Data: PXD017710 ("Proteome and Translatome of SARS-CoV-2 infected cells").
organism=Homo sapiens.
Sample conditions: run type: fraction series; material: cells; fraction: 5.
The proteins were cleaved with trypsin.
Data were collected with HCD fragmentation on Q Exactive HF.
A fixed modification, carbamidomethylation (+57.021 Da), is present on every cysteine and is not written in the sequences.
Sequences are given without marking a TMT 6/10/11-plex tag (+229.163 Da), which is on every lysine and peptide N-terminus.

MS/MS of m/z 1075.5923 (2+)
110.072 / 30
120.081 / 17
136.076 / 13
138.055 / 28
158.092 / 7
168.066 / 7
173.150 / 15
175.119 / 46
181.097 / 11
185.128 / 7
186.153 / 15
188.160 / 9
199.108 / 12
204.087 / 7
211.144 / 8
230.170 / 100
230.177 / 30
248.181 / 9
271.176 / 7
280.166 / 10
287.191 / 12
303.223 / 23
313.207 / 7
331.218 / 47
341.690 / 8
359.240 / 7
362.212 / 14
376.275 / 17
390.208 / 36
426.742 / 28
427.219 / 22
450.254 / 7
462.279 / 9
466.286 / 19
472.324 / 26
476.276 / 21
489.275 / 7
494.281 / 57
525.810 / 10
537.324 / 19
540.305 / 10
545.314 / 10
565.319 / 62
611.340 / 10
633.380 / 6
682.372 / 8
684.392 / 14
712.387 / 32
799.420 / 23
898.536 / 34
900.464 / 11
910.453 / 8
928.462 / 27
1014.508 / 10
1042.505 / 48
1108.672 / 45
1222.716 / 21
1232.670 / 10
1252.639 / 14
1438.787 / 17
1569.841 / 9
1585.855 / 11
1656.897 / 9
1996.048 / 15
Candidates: {"TYAFSENPLPTVEIAIR": "99%"}
PTMs: only the fixed ones
Chemical formula: C96[13C]4H157N22[15N]O29
Calculated mass: 2149.1622 Da
Matched intensity: 68%
Bonds covered: 11 of 16
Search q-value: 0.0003
Observed mass: 2149.170 Da
Interpreted peaks:
| m/z | ion |
|---|---|
| 120.081 | imm. F |
| 136.076 | imm. Y |
| 158.092 | y_1-NH3 |
| 175.119 | y_1 |
| 181.097 | int(PT-H2O) |
| 185.128 | int(IA) |
| 199.108 | int(PT) |
| 211.144 | int(PL) |
| 230.170 | cleaved tag |
| 271.176 | y_2-NH3 |
| 303.223 | a_1 |
| 331.218 | b_1 |
| 359.240 | y_3 |
| 427.219 | int(PTVE) |
| 466.286 | a_2 |
| 472.324 | y_4 |
| 494.281 | b_2 |
| 537.324 | a_3 |
| 540.305 | int(PTVEI) |
| 565.319 | b_3 |
| 611.340 | int(PTVEIA) |
| 684.392 | a_4 |
| 712.387 | b_4 |
| 799.420 | b_5 |
| 898.536 | y_8 |
| 900.464 | a_6 |
| 910.453 | b_6-H2O |
| 928.462 | b_6 |
| 1014.508 | a_7 |
| 1042.505 | b_7 |
| 1108.672 | y_10 |
| 1222.716 | y_11 |
| 1252.639 | b_9 |
| 1438.787 | y_13 |
| 1585.855 | y_14 |
| 1656.897 | y_15 |